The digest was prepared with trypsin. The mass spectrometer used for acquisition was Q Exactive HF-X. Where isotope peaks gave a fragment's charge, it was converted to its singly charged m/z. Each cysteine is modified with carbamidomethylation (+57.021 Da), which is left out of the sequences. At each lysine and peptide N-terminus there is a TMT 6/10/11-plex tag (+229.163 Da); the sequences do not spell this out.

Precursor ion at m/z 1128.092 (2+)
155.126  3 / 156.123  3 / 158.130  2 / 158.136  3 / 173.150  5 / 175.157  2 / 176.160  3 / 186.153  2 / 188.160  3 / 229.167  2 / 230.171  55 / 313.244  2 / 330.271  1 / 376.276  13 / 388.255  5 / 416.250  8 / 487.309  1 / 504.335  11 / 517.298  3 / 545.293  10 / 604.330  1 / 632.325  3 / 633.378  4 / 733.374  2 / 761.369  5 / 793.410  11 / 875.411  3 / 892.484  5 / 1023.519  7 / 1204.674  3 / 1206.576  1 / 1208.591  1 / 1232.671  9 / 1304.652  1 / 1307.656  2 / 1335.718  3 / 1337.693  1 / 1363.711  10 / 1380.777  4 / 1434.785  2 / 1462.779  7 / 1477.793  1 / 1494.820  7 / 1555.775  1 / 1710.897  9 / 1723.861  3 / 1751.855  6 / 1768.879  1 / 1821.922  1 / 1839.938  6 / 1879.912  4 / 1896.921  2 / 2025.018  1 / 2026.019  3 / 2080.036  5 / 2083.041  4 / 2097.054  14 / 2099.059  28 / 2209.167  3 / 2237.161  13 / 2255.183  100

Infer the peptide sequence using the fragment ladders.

Precursor at m/z 1128.092 and 2+, hence neutral mass 2254.169 Da.

y-ion series, C-terminus onward, starting at 19.018 (water plus a proton):
y1 376.276: +357.258 = K(+229.16)
y2 504.335: +128.059 = Q
y3 633.378: +129.043 = E
y4 793.410: +160.032 = C(+57.02)
y5 892.484: +99.074 = V
y6 1023.519: +131.035 = M
y7 1380.777: +357.258 = K(+229.16)
y8 1494.820: +114.043 = N
y10 1710.897: +216.077 = a gap, perhaps D + T, or E + S
y11 1839.938: +129.041 = E
Remaining mass between the last y ion and MH+: 415.24 = W with the terminal +229.16

b ladder as read from the N-terminus, with a proton (1.007) as the base:
b1 416.250: +415.243 = W with the terminal +229.16
b2 545.293: +129.043 = E
b3 632.325: +87.032 = S
b4 761.369: +129.044 = E
b5 875.411: +114.042 = N
b6 1232.671: +357.260 = K(+229.16)
b7 1363.711: +131.040 = M
b8 1462.779: +99.068 = V
b10 1751.855: +289.076 = a gap, perhaps C(+57.02) + E
b11 1879.912: +128.057 = Q
End of the b ladder to MH+ - H2O: 357.25 = K(+229.16)

Peptide matched to the spectrum: WESENKMVCEQK, computed mass 2254.169 Da.

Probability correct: 99%
Matched peaks: {"230.171": "tag ion", "376.276": "y1", "388.255": "a1", "416.250": "b1", "487.309": "y2-NH3", "504.335": "y2", "517.298": "a2", "545.293": "b2", "604.330": "a3", "632.325": "b3", "633.378": "y3", "733.374": "a4", "761.369": "b4", "793.410": "y4", "875.411": "b5", "892.484": "y5", "1023.519": "y6", "1204.674": "a6", "1232.671": "b6", "1335.718": "a7", "1363.711": "b7", "1380.777": "y7", "1434.785": "a8", "1462.779": "b8", "1477.793": "y8-NH3", "1494.820": "y8", "1710.897": "y10", "1723.861": "a10", "1751.855": "b10", "1821.922": "y11-H2O", "1839.938": "y11", "1879.912": "b11", "2255.183": "prec"}